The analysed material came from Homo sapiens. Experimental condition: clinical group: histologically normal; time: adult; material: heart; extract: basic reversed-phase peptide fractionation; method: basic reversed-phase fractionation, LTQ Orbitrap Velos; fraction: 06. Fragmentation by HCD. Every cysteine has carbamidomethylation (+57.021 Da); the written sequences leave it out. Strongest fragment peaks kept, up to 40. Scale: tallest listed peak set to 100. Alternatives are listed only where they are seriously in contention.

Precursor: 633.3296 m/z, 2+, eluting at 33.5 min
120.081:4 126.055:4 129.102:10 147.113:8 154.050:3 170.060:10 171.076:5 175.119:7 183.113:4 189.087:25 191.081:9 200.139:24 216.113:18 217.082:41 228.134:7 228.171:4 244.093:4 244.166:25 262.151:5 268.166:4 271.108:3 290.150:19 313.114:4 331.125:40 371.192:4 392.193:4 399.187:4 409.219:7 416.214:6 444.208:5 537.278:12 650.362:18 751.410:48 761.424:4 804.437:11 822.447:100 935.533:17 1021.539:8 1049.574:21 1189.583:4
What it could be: {"SENIATLQFSR": "99%"}
Chemical formula: C54H88N16O19 | Calculated monoisotopic mass: 1264.6412 Da | Precursor mass error: +2.7 ppm | Share of listed intensity explained: 73% | Protein: Titin (TTN, Q8WZ42) | Organism: Homo sapiens | Observed mass: 1264.645 Da | Order not shown by the fragments: S1-E2
Interpreted peaks: y(1) = 175.119, y(2) = 262.151, y(3) = 409.219, y(4) = 537.278, y(5) = 650.362, y(6) = 751.410, y(7) = 822.447, y(8) = 935.533, y(9) = 1049.574, b(2) = 217.082, b(3) = 331.125, b(4) = 444.208, y(3)-NH3 = 392.193, y(7)-H2O = 804.437, b(3)-H2O = 313.114, a(2) = 189.087, a(4) = 416.214, NI-CO internal = 200.139, NI internal = 228.134, EN internal = 244.093, immonium F = 120.081